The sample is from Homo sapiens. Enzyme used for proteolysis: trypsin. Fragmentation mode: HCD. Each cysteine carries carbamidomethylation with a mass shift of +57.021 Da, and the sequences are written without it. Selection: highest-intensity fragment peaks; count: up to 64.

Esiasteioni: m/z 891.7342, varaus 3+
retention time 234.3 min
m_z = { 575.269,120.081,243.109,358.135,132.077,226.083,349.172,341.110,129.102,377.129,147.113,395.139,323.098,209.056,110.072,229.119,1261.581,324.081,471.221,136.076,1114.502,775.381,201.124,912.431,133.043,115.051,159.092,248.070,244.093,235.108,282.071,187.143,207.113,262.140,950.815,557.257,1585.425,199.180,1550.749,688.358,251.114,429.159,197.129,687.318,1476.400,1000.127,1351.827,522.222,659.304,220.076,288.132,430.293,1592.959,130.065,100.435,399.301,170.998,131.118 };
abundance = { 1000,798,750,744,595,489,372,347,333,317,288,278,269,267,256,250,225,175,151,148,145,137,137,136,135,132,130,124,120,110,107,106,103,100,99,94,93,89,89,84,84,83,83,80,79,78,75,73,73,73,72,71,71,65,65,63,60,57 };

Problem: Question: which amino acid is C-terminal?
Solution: K, that is, lysine.

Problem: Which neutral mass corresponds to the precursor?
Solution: Take the m/z, subtract 1.00728, multiply what remains by 3, and you get 2672.181 Da.

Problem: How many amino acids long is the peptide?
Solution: 22 residues long.

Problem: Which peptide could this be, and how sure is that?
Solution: NQDLICSFFTWFSDHSLPESDK (confidence 99%)

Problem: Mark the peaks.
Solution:
H immonium	110.07
F immonium	120.08
y1-H2O	129.10
C(cam) immonium	133.04
y1	147.11
W immonium	159.09
int. SL	201.12
int. SF-CO	207.11
int. CS-CO	220.08
b2-NH3	226.08
int. DL	229.12
int. SF	235.11
b2	243.11
int. QD	244.09
int. CS	248.07
y2	262.14
b3-NH3	341.11
y3	349.17
b3	358.14
int. CSF-H2O	377.13
int. CSF	395.14
int. PESD	429.16
b4	471.22
y5-H2O	557.26
y5	575.27
y6	688.36
y7	775.38
y10	1114.50
y11	1261.58

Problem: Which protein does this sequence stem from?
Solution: Testis-specific Y-encoded-like protein 1 (TSPYL1, Q9H0U9), residues 370 to 391.

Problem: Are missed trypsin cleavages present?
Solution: Missed sites: 0.